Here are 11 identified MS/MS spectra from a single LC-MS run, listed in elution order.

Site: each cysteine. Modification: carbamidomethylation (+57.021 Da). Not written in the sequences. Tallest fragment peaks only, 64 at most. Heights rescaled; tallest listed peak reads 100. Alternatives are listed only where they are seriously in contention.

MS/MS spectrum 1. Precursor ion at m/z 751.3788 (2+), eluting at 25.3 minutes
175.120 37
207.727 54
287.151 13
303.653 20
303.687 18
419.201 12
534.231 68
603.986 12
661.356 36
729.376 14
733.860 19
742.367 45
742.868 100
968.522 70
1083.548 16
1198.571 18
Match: FRDDAHVTSVAQR
Posterior probability: 0.90
Assigned peaks:
175.120 37 y1
207.727 54 ?
287.151 13 b2-NH3
303.653 20 ?
303.687 18 ?
419.201 12 b3
534.231 68 b4
603.986 12 ?
661.356 36 y6
729.376 14 ?
733.860 19 ?
742.367 45 parent-H2O^2+
742.868 100 parent-NH3^2+
968.522 70 y9
1083.548 16 y10
1198.571 18 y11

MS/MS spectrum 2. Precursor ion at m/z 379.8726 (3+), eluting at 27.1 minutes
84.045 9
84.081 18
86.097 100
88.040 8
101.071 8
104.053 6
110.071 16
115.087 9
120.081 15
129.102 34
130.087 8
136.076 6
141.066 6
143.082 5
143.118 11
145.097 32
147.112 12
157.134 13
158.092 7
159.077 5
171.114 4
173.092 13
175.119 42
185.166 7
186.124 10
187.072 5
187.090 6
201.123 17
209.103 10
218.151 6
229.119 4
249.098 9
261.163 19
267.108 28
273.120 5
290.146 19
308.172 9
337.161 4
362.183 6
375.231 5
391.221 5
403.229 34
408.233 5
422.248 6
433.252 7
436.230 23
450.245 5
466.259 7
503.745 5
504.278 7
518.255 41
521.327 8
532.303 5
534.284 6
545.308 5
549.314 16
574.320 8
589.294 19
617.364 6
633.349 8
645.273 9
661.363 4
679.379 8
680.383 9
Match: VAHAGIADLDR
Posterior probability: 0.99
Assigned peaks:
84.045 9 ?
84.081 18 ?
86.097 100 immonium L/I
88.040 8 immonium D
101.071 8 ?
104.053 6 ?
110.071 16 immonium H
115.087 9 ?
120.081 15 ?
129.102 34 ?
130.087 8 ?
136.076 6 ?
141.066 6 ?
143.082 5 ?
143.118 11 a2
145.097 32 ?
147.112 12 ?
157.134 13 ?
158.092 7 y1-NH3
159.077 5 internal-AD-CO
171.114 4 b2
173.092 13 ?
175.119 42 y1
185.166 7 ?
186.124 10 ?
187.072 5 internal-AD
187.090 6 ?
201.123 17 internal-DL-CO
209.103 10 internal-AH
218.151 6 ?
229.119 4 internal-DL
249.098 9 ?
261.163 19 ?
267.108 28 ?
273.120 5 y2-NH3
290.146 19 y2
308.172 9 b3
337.161 4 internal-AHAG
362.183 6 ?
375.231 5 ?
391.221 5 ?
403.229 34 y3
408.233 5 a5
422.248 6 ?
433.252 7 ?
436.230 23 b5
450.245 5 ?
466.259 7 ?
503.745 5 ?
504.278 7 ?
518.255 41 y4
521.327 8 ?
532.303 5 ?
534.284 6 ?
545.308 5 ?
549.314 16 b6
574.320 8 ?
589.294 19 y5
617.364 6 ?
633.349 8 ?
645.273 9 ?
661.363 4 ?
679.379 8 ?
680.383 9 ?

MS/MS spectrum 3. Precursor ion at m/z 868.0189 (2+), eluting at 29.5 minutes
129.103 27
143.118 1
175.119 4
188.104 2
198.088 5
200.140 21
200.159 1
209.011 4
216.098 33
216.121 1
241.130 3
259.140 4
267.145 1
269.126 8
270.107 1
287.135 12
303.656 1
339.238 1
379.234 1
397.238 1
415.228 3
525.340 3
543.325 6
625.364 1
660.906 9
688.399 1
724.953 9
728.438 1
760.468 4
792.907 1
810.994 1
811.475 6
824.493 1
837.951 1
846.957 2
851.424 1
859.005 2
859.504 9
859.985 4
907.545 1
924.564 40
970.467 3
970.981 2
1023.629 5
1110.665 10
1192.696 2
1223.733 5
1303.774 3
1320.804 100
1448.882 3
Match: NTAKPISVPVGKPTLGR
Posterior probability: 0.99
Assigned peaks:
129.103 27 ?
143.118 1 ?
175.119 4 y1
188.104 2 a2
198.088 5 b2-H2O
200.140 21 internal-AK
200.159 1 ?
209.011 4 ?
216.098 33 b2
216.121 1 ?
241.130 3 ?
259.140 4 a3
267.145 1 ?
269.126 8 b3-H2O
270.107 1 b3-NH3
287.135 12 b3
303.656 1 ?
339.238 1 internal-KPI
379.234 1 ?
397.238 1 b8-H2O^2+
415.228 3 b4
525.340 3 ?
543.325 6 y5
625.364 1 b6
660.906 9 y13^2+
688.399 1 ?
724.953 9 y14^2+
728.438 1 y7
760.468 4 y15^2+
792.907 1 ?
810.994 1 y16^2+
811.475 6 b8
824.493 1 ?
837.951 1 ?
846.957 2 ?
851.424 1 ?
859.005 2 parent-H2O^2+
859.504 9 parent-NH3^2+
859.985 4 ?
907.545 1 y9-NH3
924.564 40 y9
970.467 3 ?
970.981 2 ?
1023.629 5 y10
1110.665 10 y11
1192.696 2 b12
1223.733 5 y12
1303.774 3 y13-NH3
1320.804 100 y13
1448.882 3 y14

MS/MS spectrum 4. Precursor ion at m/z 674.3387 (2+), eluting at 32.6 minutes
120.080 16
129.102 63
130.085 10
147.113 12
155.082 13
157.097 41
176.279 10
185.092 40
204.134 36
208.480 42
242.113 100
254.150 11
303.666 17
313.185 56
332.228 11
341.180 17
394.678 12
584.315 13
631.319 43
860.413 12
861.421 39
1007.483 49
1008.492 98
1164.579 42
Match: SPGVFFEHDKGK
Posterior probability: 0.99
Assigned peaks:
120.080 16 immonium F
129.102 63 y1-H2O
130.085 10 y1-NH3
147.113 12 y1
155.082 13 internal-PG
157.097 41 a2
176.279 10 ?
185.092 40 b2
204.134 36 y2
208.480 42 ?
242.113 100 b3
254.150 11 internal-PGV
303.666 17 ?
313.185 56 a4
332.228 11 y3
341.180 17 b4
394.678 12 ?
584.315 13 y5
631.319 43 ?
860.413 12 y7
861.421 39 ?
1007.483 49 y8
1008.492 98 ?
1164.579 42 ?

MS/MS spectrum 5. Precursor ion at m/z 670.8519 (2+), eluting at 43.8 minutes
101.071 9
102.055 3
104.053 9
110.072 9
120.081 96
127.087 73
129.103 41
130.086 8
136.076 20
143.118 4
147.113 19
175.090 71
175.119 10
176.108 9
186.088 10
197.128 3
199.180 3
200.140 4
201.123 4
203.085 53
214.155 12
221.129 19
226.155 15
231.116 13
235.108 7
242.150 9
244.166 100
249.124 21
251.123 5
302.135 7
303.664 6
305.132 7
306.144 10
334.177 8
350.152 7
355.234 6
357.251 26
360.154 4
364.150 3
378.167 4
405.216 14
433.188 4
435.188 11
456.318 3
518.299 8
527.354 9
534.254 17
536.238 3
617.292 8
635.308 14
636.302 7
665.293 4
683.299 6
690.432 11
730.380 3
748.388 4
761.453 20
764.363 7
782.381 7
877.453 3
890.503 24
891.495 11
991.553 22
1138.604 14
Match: AMFTEAYAVIPK
Posterior probability: 0.99
Assigned peaks:
101.071 9 ?
102.055 3 immonium E
104.053 9 immonium M
110.072 9 ?
120.081 96 immonium F
127.087 73 ?
129.103 41 y1-H2O
130.086 8 y1-NH3
136.076 20 immonium Y
143.118 4 ?
147.113 19 y1
175.090 71 a2
175.119 10 ?
176.108 9 ?
186.088 10 ?
197.128 3 ?
199.180 3 ?
200.140 4 ?
201.123 4 ?
203.085 53 b2
214.155 12 ?
221.129 19 internal-FT-CO
226.155 15 y2-H2O
231.116 13 ?
235.108 7 internal-AY
242.150 9 ?
244.166 100 y2
249.124 21 internal-FT
251.123 5 ?
302.135 7 internal-TEA
303.664 6 ?
305.132 7 ?
306.144 10 internal-AYA
334.177 8 internal-YAV
350.152 7 b3
355.234 6 ?
357.251 26 y3
360.154 4 internal-FTE-H2O
364.150 3 internal-EAY
378.167 4 internal-FTE
405.216 14 internal-AYAV
433.188 4 b4-H2O
435.188 11 internal-EAYA
456.318 3 y4
518.299 8 ?
527.354 9 y5
534.254 17 ?
536.238 3 ?
617.292 8 ?
635.308 14 ?
636.302 7 ?
665.293 4 ?
683.299 6 ?
690.432 11 y6
730.380 3 ?
748.388 4 ?
761.453 20 y7
764.363 7 ?
782.381 7 ?
877.453 3 ?
890.503 24 y8
891.495 11 ?
991.553 22 y9
1138.604 14 y10

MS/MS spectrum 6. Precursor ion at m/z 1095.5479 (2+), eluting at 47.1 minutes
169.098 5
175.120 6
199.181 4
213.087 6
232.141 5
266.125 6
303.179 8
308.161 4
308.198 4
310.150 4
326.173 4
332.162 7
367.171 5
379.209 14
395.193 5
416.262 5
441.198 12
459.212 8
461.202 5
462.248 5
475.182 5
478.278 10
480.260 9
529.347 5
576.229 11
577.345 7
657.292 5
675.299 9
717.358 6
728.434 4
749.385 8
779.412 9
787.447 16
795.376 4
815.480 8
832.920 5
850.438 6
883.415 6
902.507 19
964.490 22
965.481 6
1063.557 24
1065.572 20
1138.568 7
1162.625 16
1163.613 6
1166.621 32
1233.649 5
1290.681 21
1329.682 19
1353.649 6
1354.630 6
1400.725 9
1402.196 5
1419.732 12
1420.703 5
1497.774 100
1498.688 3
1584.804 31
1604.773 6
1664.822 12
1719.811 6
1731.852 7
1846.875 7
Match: ETLDFSPAYTYSSAQLIQR
Posterior probability: 0.99
Assigned peaks:
169.098 5 internal-PA
175.120 6 y1
199.181 4 ?
213.087 6 b2-H2O
232.141 5 ?
266.125 6 ?
303.179 8 y2
308.161 4 ?
308.198 4 ?
310.150 4 ?
326.173 4 b3-H2O
332.162 7 internal-FSP
367.171 5 ?
379.209 14 ?
395.193 5 ?
416.262 5 y3
441.198 12 b4-H2O
459.212 8 b4
461.202 5 ?
462.248 5 ?
475.182 5 ?
478.278 10 ?
480.260 9 ?
529.347 5 y4
576.229 11 ?
577.345 7 ?
657.292 5 ?
675.299 9 b6-H2O
717.358 6 ?
728.434 4 ?
749.385 8 y13^2+
779.412 9 ?
787.447 16 ?
795.376 4 ?
815.480 8 y7
832.920 5 ?
850.438 6 ?
883.415 6 ?
902.507 19 y8
964.490 22 ?
965.481 6 ?
1063.557 24 ?
1065.572 20 y9
1138.568 7 ?
1162.625 16 ?
1163.613 6 ?
1166.621 32 y10
1233.649 5 ?
1290.681 21 ?
1329.682 19 y11
1353.649 6 ?
1354.630 6 ?
1400.725 9 y12
1402.196 5 ?
1419.732 12 ?
1420.703 5 ?
1497.774 100 y13
1498.688 3 ?
1584.804 31 y14
1604.773 6 ?
1664.822 12 ?
1719.811 6 ?
1731.852 7 ?
1846.875 7 ?

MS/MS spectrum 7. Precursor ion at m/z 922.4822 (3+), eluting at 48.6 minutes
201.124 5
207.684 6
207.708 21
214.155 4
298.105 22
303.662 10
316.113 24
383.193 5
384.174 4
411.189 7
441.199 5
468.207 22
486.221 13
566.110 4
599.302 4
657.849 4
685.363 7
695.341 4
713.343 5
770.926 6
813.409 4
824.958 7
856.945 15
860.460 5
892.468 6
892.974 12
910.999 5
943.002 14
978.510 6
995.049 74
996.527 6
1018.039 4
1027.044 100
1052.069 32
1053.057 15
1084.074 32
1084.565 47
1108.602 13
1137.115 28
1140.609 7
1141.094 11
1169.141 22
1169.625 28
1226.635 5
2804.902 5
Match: EADLGLNPATAGDLIRVPM[+15.9949]PALTEER
Posterior probability: 0.90
Assigned peaks:
201.124 5 ?
207.684 6 ?
207.708 21 ?
214.155 4 ?
298.105 22 b3-H2O
303.662 10 ?
316.113 24 b3
383.193 5 ?
384.174 4 ?
411.189 7 b4-H2O
441.199 5 ?
468.207 22 b5-H2O
486.221 13 b5
566.110 4 ?
599.302 4 b6
657.849 4 y11^2+
685.363 7 ?
695.341 4 b7-H2O
713.343 5 b7
770.926 6 y13^2+
813.409 4 ?
824.958 7 y15-CH4SO^2+
856.945 15 y15^2+
860.460 5 ?
892.468 6 y16^2+
892.974 12 y16^2+ M+1
910.999 5 y17-CH4SO^2+
943.002 14 y17^2+
978.510 6 y18^2+
995.049 74 ?
996.527 6 ?
1018.039 4 y19-H2O^2+
1027.044 100 y19^2+
1052.069 32 ?
1053.057 15 ?
1084.074 32 y20^2+
1084.565 47 ?
1108.602 13 y21-CH4SO^2+
1137.115 28 ?
1140.609 7 y21^2+
1141.094 11 ?
1169.141 22 ?
1169.625 28 ?
1226.635 5 ?
2804.902 5 ?

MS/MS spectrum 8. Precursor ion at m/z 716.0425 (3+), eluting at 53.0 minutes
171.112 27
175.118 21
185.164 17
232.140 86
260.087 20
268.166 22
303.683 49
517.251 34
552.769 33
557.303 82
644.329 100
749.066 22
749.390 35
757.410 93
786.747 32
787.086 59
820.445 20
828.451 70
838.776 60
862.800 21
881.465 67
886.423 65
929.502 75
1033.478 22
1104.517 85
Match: SDTRPDTLFALTALSPIDGR
Posterior probability: 0.99
Assigned peaks:
171.112 27 ?
175.118 21 y1
185.164 17 ?
232.140 86 y2
260.087 20 ?
268.166 22 ?
303.683 49 ?
517.251 34 b9^2+
552.769 33 b10^2+
557.303 82 y5
644.329 100 y6
749.066 22 ?
749.390 35 ?
757.410 93 y7
786.747 32 ?
787.086 59 ?
820.445 20 ?
828.451 70 y8
838.776 60 ?
862.800 21 ?
881.465 67 ?
886.423 65 b8
929.502 75 y9
1033.478 22 b9
1104.517 85 b10

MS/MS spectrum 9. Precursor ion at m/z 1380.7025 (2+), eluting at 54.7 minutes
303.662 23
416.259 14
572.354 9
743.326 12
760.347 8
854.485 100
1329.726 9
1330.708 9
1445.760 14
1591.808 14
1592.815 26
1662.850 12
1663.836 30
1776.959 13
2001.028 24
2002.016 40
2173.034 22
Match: IMMNVGNPQLAFDFSQLPNAGVGLAR
Posterior probability: 0.90
Assigned peaks:
303.662 23 ?
416.259 14 y4
572.354 9 y6
743.326 12 b7-NH3
760.347 8 b7
854.485 100 y9
1329.726 9 y13
1330.708 9 ?
1445.760 14 ?
1591.808 14 y15
1592.815 26 y15 M+1
1662.850 12 y16
1663.836 30 ?
1776.959 13 ?
2001.028 24 y19
2002.016 40 y19 M+1
2173.034 22 ?

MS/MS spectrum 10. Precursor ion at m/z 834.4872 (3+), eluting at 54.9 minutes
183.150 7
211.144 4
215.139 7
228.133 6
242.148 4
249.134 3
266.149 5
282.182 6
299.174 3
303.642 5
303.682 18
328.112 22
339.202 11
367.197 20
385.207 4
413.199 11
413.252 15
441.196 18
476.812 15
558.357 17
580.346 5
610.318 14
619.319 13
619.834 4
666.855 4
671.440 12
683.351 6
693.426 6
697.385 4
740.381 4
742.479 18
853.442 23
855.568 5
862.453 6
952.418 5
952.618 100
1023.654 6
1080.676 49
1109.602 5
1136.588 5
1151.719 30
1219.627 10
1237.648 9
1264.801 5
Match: AKGGVPDDIPSVTLAGAPLAIGQLLK
Posterior probability: 0.90
Assigned peaks:
183.150 7 internal-IP-CO
211.144 4 internal-IP
215.139 7 internal-TL
228.133 6 ?
242.148 4 internal-QL
249.134 3 ?
266.149 5 ?
282.182 6 internal-APL
299.174 3 ?
303.642 5 ?
303.682 18 ?
328.112 22 internal-PDD
339.202 11 internal-GAPL
367.197 20 ?
385.207 4 internal-PSVT
413.199 11 ?
413.252 15 b5
441.196 18 internal-PDDI
476.812 15 y9^2+
558.357 17 y5
580.346 5 internal-PLAIGQ
610.318 14 b13-H2O^2+
619.319 13 b13^2+
619.834 4 ?
666.855 4 b14-H2O^2+
671.440 12 y6
683.351 6 ?
693.426 6 ?
697.385 4 ?
740.381 4 ?
742.479 18 y7
853.442 23 b9
855.568 5 y8
862.453 6 ?
952.418 5 ?
952.618 100 y9
1023.654 6 y10
1080.676 49 y11
1109.602 5 ?
1136.588 5 b12
1151.719 30 y12
1219.627 10 b13-H2O
1237.648 9 b13
1264.801 5 y13

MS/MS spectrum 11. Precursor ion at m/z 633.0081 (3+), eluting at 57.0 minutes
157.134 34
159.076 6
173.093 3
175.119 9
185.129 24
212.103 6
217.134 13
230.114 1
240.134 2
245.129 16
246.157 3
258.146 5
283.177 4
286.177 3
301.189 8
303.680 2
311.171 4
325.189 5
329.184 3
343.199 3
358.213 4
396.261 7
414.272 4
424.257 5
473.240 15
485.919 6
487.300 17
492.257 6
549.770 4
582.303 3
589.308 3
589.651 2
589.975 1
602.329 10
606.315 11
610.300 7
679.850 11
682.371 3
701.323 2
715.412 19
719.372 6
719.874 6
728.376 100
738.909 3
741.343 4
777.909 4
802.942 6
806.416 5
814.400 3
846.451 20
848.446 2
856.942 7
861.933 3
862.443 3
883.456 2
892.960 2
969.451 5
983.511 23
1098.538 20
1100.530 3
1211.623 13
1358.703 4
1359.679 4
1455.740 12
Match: LATGVPFLDHMLDQIAR
Posterior probability: 0.99
Assigned peaks:
157.134 34 a2
159.076 6 internal-TG
173.093 3 internal-AT
175.119 9 y1
185.129 24 b2
212.103 6 internal-ATG-H2O
217.134 13 internal-PF-CO
230.114 1 internal-ATG
240.134 2 internal-TGV-H2O
245.129 16 internal-PF
246.157 3 y2
258.146 5 internal-TGV
283.177 4 ?
286.177 3 b3
301.189 8 ?
303.680 2 ?
311.171 4 ?
325.189 5 b4-H2O
329.184 3 internal-ATGV
343.199 3 b4
358.213 4 y6^2+
396.261 7 ?
414.272 4 ?
424.257 5 b5-H2O
473.240 15 internal-PFLD
485.919 6 ?
487.300 17 y4
492.257 6 y8^2+
549.770 4 y9^2+
582.303 3 ?
589.308 3 ?
589.651 2 ?
589.975 1 ?
602.329 10 y5
606.315 11 y10^2+
610.300 7 internal-PFLDH
679.850 11 y11^2+
682.371 3 ?
701.323 2 ?
715.412 19 y6
719.372 6 y12-H2O^2+
719.874 6 y12-H2O^2+ M+1
728.376 100 y12^2+
738.909 3 ?
741.343 4 internal-PFLDHM
777.909 4 y13^2+
802.942 6 ?
806.416 5 y14^2+
814.400 3 ?
846.451 20 y7
848.446 2 ?
856.942 7 y15^2+
861.933 3 ?
862.443 3 ?
883.456 2 y16-H2O^2+
892.960 2 ?
969.451 5 ?
983.511 23 y8
1098.538 20 y9
1100.530 3 ?
1211.623 13 y10
1358.703 4 y11
1359.679 4 ?
1455.740 12 y12

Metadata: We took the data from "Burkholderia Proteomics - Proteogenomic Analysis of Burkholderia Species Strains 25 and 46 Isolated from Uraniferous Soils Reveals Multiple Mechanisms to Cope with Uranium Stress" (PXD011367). Organism: Burkholderia sp. H5.7(2011). Sample conditions: strain: SRS-46; genome: SAMN08567954; material: cells; treatment: uranyl nitrate; dose: 1000 µM uranium; time: 1 day; medium: 4 M medium with 0.04% yeast extract. The digesting enzyme was trypsin. Acquired on Q Exactive.